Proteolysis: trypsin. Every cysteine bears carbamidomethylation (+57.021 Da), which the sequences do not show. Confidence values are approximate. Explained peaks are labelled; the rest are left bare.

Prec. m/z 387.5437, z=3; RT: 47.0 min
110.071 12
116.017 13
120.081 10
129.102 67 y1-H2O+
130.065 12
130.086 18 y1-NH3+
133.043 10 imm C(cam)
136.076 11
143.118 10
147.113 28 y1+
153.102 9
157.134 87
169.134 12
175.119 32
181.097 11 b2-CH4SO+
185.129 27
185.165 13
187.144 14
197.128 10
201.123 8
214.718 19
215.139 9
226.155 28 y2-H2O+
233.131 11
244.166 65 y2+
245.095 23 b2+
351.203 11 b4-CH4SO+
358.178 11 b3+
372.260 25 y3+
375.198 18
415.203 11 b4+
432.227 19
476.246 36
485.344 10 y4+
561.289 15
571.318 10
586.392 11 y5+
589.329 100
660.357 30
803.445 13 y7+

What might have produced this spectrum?
PM(ox)LGCTIKPK
ID confidence: 90%
Other possibilities: P(ox)MLGCTIKPK (5%)

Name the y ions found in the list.
y1, y2, y3, y4, y5 and y7.

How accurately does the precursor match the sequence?
The theoretical value, m/z 387.5437, yields a relative error of -0.1 ppm.